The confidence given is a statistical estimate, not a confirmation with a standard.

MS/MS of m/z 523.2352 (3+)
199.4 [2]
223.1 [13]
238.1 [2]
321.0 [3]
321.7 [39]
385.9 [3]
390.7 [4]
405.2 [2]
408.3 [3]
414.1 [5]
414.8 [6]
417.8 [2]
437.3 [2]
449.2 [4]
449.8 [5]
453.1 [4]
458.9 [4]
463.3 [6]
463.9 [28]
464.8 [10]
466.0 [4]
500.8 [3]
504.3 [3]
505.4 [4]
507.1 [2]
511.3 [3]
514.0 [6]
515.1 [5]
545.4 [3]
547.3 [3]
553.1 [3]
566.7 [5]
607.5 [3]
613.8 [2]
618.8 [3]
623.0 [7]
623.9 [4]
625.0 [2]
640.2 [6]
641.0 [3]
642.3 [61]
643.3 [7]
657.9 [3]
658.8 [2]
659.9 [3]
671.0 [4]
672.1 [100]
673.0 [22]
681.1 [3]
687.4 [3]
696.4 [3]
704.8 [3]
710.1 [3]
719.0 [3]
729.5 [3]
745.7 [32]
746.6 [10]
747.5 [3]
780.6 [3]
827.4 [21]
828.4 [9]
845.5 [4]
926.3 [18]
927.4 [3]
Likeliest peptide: M[+15.9949]S[+79.9663]DAGIVGVPGQQGR
Certainty: 0.99
Modifications: oxidation on M1 and phosphorylation on S2 | Molecular formula: C60H103N20O25PS | Intensity explained: 55% | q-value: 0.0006
Fragment assignments: y6++ 321.7; b9++ 463.9; y5+ 545.4; y6+ 642.3; y6+ isotope 643.3; b7-H3PO4+ 672.1; b7-H3PO4+ isotope 673.0; b8+ 827.4; b9+ 926.3; b9+ isotope 927.4

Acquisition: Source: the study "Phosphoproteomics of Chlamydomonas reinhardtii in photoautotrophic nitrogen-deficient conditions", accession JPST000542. Experimental condition: organism: Chlamydomonas reinhardtii; material: cells; genotype: wild type; medium: photoautotrophic, nitrogen-deficient, air with 5% CO2. Proteolytic enzyme: trypsin. Mass spectrometer: LTQ Orbitrap. Low-resolution MS/MS; allow 0.5 m/z on fragment masses.